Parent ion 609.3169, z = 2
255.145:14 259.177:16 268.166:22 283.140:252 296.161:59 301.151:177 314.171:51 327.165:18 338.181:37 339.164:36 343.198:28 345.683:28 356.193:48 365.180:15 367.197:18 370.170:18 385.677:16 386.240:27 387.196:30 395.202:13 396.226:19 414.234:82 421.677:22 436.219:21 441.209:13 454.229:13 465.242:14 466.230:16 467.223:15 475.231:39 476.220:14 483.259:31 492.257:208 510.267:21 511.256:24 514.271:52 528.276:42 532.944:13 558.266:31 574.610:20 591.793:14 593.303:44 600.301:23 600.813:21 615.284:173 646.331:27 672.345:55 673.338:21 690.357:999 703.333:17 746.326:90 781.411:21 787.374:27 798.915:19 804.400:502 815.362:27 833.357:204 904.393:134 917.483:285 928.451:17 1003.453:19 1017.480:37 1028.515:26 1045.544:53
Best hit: ATQLNPTPGYR
Certainty: 99%
Modifications: none | Matched intensity: 70% | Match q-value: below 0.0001
Identified fragments:
mz,ion
283.140,b3-H2O
296.161,int(PTP)
301.151,b3
338.181,y2
343.198,int(TQL)
345.683,y6^2
356.193,int(QLN)
386.240,a4
395.202,y3
396.226,b4-H2O
414.234,b4
475.231,y4-NH3
492.257,y4
510.267,b5-H2O
511.256,b5-NH3
514.271,y9-H2O^2
528.276,b5
593.303,y5
672.345,y6-H2O
690.357,y6
787.374,y7-NH3
804.400,y7
917.483,y8
1028.515,y9-NH3
1045.544,y9
Likely co-fragmented peptide: EALASMGGNPDR, charge 2, m/z 609.28; its peaks: b3 314.171, y3 387.196, y5 558.266, y6 615.284, y7 746.326, y8 833.357, y9 904.393, y10 1017.480

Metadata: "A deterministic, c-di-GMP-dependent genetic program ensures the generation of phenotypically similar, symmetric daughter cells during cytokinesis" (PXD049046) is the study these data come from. Sample species: Myxococcus xanthus. Conditions of this sample: material: cells; treatment: biotin 100 µM and cephalexin 35 µg/ml; time: 4 h; medium: 1% CTT liquid medium; extract: streptavidin enrichment of biotinylated proteins, on-bead tryptic digest. enzyme=trypsin. Setup: Orbitrap Exploris 480, HCD.